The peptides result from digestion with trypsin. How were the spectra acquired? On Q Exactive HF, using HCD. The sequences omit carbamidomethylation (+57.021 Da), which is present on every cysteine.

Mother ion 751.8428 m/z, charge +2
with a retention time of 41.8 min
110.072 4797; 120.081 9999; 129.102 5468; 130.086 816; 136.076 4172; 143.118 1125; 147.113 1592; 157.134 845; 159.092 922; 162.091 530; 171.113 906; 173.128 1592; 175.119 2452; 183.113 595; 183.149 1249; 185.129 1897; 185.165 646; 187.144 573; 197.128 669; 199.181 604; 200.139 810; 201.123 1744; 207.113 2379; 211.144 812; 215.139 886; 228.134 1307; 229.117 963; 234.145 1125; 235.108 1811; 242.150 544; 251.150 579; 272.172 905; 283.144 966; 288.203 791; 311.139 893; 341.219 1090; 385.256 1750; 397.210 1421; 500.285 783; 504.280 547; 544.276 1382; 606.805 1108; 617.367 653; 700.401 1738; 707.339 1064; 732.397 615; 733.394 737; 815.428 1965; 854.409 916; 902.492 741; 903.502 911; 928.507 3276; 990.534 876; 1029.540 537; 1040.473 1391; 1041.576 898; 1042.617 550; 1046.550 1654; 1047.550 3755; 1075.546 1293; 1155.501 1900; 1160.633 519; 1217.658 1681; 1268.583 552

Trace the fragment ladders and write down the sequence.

In neutral form, the 2+ precursor at m/z 751.8428 has a mass of 1501.671 Da.

y-ion series, C-terminus onward, starting at 19.018 (water plus a proton):
y1 147.113: +128.095 = K
y2 234.145: +87.032 = S
y3 397.210: +163.065 = Y
y4 544.276: +147.066 = F
y5 707.339: +163.063 = Y
y6 854.409: +147.070 = F
y ion 1040.473: +186.064 = a gap, perhaps W, or A + D, or E + G
y ion 1155.501: +115.028 = D
y ion 1268.583: +113.082 = L/I
From: last y ion; to: whole peptide (MH+); difference: 234.10 = a gap, perhaps A + Y, or F + S, or H + P

The steps fix {234.10}LD{186.064}FYFYSK, where a mass stands for residues that they leave open. L = Leu or Ile.

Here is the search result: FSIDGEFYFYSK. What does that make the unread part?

234.10 = FS (calculated 234.100)
186.064 = GE (calculated 186.064)
Whole peptide: calculated 1501.677 Da, measured 1501.671.

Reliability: very high, 99%
What each peak is:
147.113  y1
234.145  y2
397.210  y3
544.276  y4
707.339  y5
854.409  y6
1040.473  y8
1155.501  y9
1268.583  y10
235.108  b2
129.102  y1-H2O
130.086  y1-NH3
207.113  a2
120.081  imm. F
136.076  imm. Y
Apparently also in the isolation window: IAVGIGSGIDISELR, 2+, precursor 750.42. Ions: y1 175.119, b2 185.129, y2 288.203, b4 341.219, y4 504.280, y8 902.492, y10 1046.550